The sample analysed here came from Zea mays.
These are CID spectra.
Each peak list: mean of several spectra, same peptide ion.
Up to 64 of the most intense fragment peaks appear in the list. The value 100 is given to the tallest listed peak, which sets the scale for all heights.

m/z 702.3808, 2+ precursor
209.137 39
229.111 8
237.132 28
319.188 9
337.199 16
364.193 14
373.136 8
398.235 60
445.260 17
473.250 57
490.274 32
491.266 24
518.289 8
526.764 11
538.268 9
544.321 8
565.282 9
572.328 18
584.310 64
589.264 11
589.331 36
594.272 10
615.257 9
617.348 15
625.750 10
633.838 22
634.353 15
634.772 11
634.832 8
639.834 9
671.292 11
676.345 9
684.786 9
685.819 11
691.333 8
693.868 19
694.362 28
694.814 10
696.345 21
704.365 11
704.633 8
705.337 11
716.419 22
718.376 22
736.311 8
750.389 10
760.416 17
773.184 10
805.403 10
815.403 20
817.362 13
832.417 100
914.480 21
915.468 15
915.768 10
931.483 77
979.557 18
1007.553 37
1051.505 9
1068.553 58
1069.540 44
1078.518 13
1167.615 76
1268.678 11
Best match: HVVHVNEVPFAR (prob. 99%)
Mods: none
Intensity explained: 60%
Annotated peaks: a(2) at 209.137, internal EV at 229.111, b(2) at 237.132, a(4) at 445.260, b(4) at 473.250, y(4) at 490.274, a(5) at 544.321, b(5) at 572.328, y(10) 2+ at 584.310, y(5) at 589.331, y(11) 2+ at 633.838, precursor-NH3 2+ at 693.868, precursor-NH3 2+ 13C at 694.362, y(6) at 718.376, b(7) at 815.403, y(7) at 832.417, b(8) at 914.480, b(8) 13C at 915.468, y(8) at 931.483, y(9)-NH3 at 1051.505, y(9) at 1068.553, y(9) 13C at 1069.540, y(10) at 1167.615